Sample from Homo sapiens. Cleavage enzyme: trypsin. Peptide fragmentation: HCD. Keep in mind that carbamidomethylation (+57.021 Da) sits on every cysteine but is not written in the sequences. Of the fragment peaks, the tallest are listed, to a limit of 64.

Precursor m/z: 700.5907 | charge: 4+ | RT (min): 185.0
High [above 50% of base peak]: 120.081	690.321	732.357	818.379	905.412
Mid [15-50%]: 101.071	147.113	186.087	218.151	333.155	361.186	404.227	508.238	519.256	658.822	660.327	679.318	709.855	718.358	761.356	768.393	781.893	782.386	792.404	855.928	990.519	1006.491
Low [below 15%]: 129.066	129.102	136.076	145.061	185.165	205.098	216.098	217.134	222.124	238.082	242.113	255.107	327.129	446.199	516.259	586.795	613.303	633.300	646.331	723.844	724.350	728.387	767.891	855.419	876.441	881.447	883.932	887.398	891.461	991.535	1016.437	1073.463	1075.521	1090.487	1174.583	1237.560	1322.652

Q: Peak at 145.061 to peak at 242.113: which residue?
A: The peaks are 97.052 apart, matching proline (P) with residue mass 97.053.

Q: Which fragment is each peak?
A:
147.113  y1 +K
218.151  y2 +A
404.227  y3 +W
519.256  y4 +N[+0.9840]
633.300  y5 +N
690.321  y6 +G
761.356  y7 +A
818.379  y8 +G
905.412  y9 +S
1090.487  y11 +GQ
1237.560  y12 +F
145.061  b2 +SG
242.113  b3 +P
446.199  b5 +FG
990.519  b9
658.822  b12++ +PDN
732.357  b13++ +F
781.893  b14++ +V
855.419  b15++ +F
883.932  b16++ +G
129.102  y1-H2O
887.398  y9-H2O
1016.437  y10-NH3
508.238  y10-H2O++
1073.463  y11-NH3
723.844  b13-NH3++
129.066  internal GA
186.087  internal GQ
205.098  internal FG
216.098  internal QS
327.129  internal PDN
333.155  internal FGQ
361.186  internal NFV
516.259  internal FRPD
101.071  Imm-Q
120.081  Imm-F
724.350  b13-NH3++ M+1
855.928  b15++ M+1

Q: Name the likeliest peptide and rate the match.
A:
- SGPFGQIFRPDNFVFGQSGAGNN[+0.9840]WAK: 0.95

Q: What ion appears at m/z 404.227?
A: The ion y3 gives the peak at m/z 404.227; it corresponds to the last 3 residues (WAK), charge 1+.

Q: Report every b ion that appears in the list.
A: b2, b3, b5, b9, b12, b13, b14, b15 and b16.